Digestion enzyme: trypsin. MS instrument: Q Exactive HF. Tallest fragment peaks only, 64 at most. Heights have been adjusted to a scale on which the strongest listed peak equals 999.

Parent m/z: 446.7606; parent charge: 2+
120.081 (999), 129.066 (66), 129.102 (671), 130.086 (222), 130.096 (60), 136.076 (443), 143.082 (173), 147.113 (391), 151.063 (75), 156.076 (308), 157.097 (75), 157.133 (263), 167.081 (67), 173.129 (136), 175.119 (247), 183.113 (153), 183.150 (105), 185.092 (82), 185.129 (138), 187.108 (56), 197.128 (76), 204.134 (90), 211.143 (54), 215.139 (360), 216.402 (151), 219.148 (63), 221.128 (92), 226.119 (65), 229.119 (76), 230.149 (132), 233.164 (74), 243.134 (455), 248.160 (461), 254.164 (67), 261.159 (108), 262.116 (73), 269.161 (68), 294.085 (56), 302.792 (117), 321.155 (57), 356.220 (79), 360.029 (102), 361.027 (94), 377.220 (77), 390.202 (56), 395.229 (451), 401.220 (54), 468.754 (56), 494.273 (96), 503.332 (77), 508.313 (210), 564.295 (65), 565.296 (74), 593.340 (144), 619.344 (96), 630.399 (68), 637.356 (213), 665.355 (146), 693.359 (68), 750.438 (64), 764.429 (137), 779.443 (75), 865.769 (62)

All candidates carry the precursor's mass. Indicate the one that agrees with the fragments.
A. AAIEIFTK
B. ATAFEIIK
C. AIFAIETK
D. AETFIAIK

A; AAIEIFTK. The b and y ion matches total 7 for A, 1 for B, 3 for C and 1 for D.

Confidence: 99%
Ion assignments: 120.081 -> immonium F | 129.102 -> y1-H2O | 130.086 -> y1-NH3 | 143.082 -> b2 | 147.113 -> y1 | 230.149 -> y2-H2O | 248.160 -> y2 | 356.220 -> internal IEI | 377.220 -> y3-H2O | 390.202 -> internal EIF | 395.229 -> y3 | 508.313 -> y4 | 619.344 -> y5-H2O | 637.356 -> y5 | 750.438 -> y6